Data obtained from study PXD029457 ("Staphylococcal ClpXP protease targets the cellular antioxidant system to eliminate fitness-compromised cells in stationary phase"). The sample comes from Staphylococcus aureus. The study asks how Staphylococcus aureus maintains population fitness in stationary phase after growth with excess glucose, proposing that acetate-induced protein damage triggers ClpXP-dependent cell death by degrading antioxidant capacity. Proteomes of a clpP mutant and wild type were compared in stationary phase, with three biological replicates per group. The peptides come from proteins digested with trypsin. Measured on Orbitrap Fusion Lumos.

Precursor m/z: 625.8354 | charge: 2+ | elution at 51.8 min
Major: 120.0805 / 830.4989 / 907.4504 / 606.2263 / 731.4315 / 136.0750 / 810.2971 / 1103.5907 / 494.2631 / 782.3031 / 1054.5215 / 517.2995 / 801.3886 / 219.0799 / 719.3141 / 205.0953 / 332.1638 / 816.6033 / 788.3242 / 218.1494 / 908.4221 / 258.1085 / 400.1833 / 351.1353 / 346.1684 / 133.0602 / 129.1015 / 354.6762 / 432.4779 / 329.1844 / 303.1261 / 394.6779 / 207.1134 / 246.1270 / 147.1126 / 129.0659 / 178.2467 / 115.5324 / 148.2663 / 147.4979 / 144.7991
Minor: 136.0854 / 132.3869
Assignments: {"147.1126": "y_1+", "218.1494": "y_2+", "517.2995": "y_5+", "731.4315": "y_7+", "830.4989": "y_8+", "1103.5907": "y_11+", "205.0953": "b_2+", "129.1015": "y_1-H2O+", "258.1085": "internal EGA", "120.0805": "F immonium"}
Candidates:
- FGSEVTILEGAK [confident, 99%]
PTMs: none | Chemical formula: C56H91N13O19 | Monoisotopic mass: 1249.6554 Da | Precursor error: +0.7 ppm | Bonds covered: 7 of 11 | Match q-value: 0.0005 | Measured neutral mass: 1249.656 Da | Termini: one end was not made by the enzyme | Stretches of unproven order: S3-E4, T6-I7, L8-G10